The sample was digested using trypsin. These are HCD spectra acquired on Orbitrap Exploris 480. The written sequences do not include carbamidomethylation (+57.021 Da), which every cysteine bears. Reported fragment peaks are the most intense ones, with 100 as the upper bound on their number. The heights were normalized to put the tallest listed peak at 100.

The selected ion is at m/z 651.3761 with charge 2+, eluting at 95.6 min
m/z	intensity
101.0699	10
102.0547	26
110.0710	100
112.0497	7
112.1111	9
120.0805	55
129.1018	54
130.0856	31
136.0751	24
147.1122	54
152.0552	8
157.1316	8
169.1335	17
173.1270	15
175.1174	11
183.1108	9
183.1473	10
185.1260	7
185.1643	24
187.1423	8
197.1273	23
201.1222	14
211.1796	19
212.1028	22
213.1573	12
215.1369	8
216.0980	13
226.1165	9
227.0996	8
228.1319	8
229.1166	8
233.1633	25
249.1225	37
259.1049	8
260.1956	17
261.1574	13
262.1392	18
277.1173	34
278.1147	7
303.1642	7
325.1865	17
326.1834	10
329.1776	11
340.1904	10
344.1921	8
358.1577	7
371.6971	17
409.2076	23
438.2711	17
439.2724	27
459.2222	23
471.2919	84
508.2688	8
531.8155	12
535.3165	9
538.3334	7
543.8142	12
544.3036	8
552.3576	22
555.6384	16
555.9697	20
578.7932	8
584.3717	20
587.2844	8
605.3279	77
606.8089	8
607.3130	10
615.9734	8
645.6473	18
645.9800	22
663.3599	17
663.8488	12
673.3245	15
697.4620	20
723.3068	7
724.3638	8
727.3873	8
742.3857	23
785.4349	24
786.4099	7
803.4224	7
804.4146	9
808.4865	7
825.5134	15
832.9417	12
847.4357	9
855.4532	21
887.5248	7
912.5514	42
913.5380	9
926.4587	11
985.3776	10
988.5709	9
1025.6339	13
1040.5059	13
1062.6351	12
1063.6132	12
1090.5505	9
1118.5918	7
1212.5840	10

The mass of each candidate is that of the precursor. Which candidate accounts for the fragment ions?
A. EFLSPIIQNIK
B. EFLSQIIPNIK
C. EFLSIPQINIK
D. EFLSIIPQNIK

Final answer: B, EFLSQIIPNIK. How many b and y ions match? 6 for A, 9 for B, 6 for C and 6 for D.

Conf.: confident
Fragment ions:
- 147.1122: y1
- 260.1956: y2
- 471.2919: y4
- 584.3717: y5
- 697.4620: y6
- 825.5134: y7
- 912.5514: y8
- 1025.6339: y9
- 277.1173: b2
- 129.1018: y1-18
- 130.0856: y1-17
- 808.4865: y7-17
- 259.1049: b2-18
- 459.2222: b4-18
- 587.2844: b5-18
- 102.0547: a1
- 249.1225: a2
- 325.1865: int IPN
- 438.2711: int IIPN
- 101.0699: imm(Q)
- 120.0805: imm(F)